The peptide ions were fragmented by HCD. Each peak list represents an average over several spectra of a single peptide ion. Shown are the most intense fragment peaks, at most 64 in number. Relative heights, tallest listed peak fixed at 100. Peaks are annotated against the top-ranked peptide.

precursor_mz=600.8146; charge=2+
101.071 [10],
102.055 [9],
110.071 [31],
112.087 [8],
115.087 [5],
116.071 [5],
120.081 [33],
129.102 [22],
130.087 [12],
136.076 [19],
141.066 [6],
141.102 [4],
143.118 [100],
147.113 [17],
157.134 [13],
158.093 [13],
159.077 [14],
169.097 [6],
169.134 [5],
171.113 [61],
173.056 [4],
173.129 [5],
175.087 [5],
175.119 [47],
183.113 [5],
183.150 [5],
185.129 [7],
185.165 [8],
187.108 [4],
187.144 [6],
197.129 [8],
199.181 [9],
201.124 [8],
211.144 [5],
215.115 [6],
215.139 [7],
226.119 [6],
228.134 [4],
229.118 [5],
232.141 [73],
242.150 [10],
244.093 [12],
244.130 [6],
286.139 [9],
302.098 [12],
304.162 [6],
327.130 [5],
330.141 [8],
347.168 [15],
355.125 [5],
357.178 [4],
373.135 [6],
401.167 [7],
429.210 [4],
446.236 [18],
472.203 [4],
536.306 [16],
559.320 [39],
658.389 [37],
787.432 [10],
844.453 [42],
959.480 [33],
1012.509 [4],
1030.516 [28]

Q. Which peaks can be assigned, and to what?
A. {"a2": 143.118, "y2": 232.141, "b2": 171.113, "y1": 175.119, "y8": 844.453, "y5": 559.320, "y6": 658.389, "y9": 959.480, "y10": 1030.516, "y4": 446.236, "y3": 347.168, "LA-CO internal": 157.134, "y1-NH3": 158.093, "DGE internal": 302.098, "ADG internal": 244.093, "y7": 787.432, "b3": 242.150, "GEV internal": 286.139, "imm E": 102.055, "imm R-NH3": 112.087, "y3-NH3": 330.141, "EV-CO internal": 201.124, "DGEV internal": 401.167, "LA internal": 185.129, "ADGE internal": 373.135, "y2-NH3": 215.115, "EV internal": 229.118, "y10-H2O": 1012.509, "y4-NH3": 429.210, "DG internal": 173.056, "b4": 357.178}

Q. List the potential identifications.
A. GLADGEVLVDGR 99%

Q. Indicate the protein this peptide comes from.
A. 3-hydroxydecanoyl-[acyl-carrier-protein] dehydratase (fabA, P0A6Q3), residues 142 to 153.

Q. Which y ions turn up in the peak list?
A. y1, y2, y3, y4, y5, y6, y7, y8, y9 and y10.

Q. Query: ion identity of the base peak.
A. Ion: a2. m/z: 143.118. Corresponds to the first 2 residues (GL), charge 1+, minus CO.